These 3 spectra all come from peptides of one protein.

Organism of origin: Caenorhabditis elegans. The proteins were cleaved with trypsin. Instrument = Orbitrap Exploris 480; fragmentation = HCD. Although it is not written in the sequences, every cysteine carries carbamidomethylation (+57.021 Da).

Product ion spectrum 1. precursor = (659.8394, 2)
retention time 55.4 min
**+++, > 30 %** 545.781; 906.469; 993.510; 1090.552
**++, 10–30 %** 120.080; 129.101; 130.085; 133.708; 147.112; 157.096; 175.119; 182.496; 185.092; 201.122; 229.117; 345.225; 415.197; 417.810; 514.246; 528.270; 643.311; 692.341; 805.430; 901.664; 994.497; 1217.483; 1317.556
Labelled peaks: 129.101 = y1-H2O, 130.085 = y1-NH3, 147.112 = y1, 157.096 = internal PS-CO, 185.092 = internal PS, 201.122 = a2, 229.117 = b2, 514.246 = b5, 545.781 = y9++, 692.341 = y5, 805.430 = y6, 906.469 = y7, 993.510 = y8, 1090.552 = y9
Interpretation: IDPSTLDMWIK
Confidence in the match: 99%

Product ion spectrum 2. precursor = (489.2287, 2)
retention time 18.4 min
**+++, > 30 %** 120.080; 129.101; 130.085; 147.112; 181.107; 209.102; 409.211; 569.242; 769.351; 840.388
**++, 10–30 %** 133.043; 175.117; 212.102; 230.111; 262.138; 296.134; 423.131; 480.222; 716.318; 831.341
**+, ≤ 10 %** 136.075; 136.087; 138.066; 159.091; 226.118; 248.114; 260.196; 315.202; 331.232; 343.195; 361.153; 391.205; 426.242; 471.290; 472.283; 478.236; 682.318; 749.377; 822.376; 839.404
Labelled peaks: 120.080 = F immonium, 129.101 = y1-H2O, 130.085 = y1-NH3, 133.043 = C(cam) immonium, 147.112 = y1, 181.107 = a2, 209.102 = b2, 262.138 = y2, 296.134 = b3, 361.153 = internal SLC, 391.205 = b4-H2O, 423.131 = internal CFD, 480.222 = precursor-H2O++, 569.242 = b5, 682.318 = y5, 716.318 = b6, 769.351 = y6, 822.376 = y7-H2O, 831.341 = b7, 840.388 = y7
Interpretation: HASLCFDK
Confidence in the match: 99%

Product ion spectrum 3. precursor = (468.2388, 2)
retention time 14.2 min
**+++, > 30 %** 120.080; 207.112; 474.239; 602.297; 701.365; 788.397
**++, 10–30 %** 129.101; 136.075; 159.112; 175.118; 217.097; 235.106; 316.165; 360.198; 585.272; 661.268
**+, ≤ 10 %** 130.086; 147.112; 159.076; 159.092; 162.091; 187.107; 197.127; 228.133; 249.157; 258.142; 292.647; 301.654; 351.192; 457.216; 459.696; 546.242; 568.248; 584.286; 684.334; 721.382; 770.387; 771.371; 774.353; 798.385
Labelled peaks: 120.080 = F immonium, 159.112 = internal SV-CO, 175.118 = y1, 187.107 = internal SV, 207.112 = a2, 217.097 = b2-H2O, 228.133 = internal VQ, 235.106 = b2, 301.654 = y5++, 316.165 = b3-H2O, 360.198 = y3, 457.216 = y4-NH3, 474.239 = y4, 585.272 = y5-NH3, 602.297 = y5, 684.334 = y6-NH3, 701.365 = y6, 770.387 = y7-H2O, 771.371 = y7-NH3, 788.397 = y7
Interpretation: FSVQNGQR
Confidence in the match: 99%

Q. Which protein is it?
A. UDP-N-acetylglucosamine--peptide N-acetylglucosaminyltransferase (ogt-1, O18158).

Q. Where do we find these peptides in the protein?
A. HASLCFDK (631-638), FSVQNGQR (655-662), IDPSTLDMWIK (958-968).

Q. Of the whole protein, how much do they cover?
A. Of the 1151 residues in the protein, the peptides cover 27, or 2%.